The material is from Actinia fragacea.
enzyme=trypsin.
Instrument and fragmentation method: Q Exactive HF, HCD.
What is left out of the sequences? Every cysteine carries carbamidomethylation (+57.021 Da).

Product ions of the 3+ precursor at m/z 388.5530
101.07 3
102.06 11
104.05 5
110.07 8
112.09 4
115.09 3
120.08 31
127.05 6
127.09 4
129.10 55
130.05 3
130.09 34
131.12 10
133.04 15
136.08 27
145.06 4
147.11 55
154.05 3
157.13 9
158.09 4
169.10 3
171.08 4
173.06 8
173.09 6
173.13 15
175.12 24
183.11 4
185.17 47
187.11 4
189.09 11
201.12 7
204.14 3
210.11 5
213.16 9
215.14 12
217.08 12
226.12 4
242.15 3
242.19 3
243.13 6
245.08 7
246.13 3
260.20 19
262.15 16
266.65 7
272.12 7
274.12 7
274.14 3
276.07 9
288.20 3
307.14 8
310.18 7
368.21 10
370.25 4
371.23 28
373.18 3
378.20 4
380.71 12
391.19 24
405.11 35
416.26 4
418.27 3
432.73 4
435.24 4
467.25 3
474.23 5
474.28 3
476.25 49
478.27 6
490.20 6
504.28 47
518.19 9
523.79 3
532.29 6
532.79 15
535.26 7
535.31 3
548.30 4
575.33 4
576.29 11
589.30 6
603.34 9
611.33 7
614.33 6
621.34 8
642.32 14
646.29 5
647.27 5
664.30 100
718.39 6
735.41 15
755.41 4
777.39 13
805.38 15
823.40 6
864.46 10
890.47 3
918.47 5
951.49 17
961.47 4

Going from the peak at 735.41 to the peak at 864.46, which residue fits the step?
The residue matching the gap of 129.05 is glutamate (E), residue mass 129.04.

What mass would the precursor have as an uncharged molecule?
Take the m/z, subtract 1.00728, multiply what remains by 3, and you get 1162.637 Da.

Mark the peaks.
147.11 = y1+ +K, 310.18 = y2+ +Y, 478.27 = y4+ +PA, 735.41 = y6+ +TR, 368.21 = y6++, 864.46 = y7+ +E, 432.73 = y7++, 951.49 = y8+ +S, 476.25 = y8++, 532.79 = y9++ +L, 213.16 = b2+ +VL, 129.10 = y1-H2O+, 130.09 = y1-NH3+, 718.39 = y6-NH3+, 467.25 = y8-H2O++, 523.79 = y9-H2O++, 185.17 = a2+, 474.23 = int(SETR), 102.06 = immonium E, 112.09 = immonium R-NH3, 136.08 = immonium Y

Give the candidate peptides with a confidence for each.
VLSETRPAYK (confident)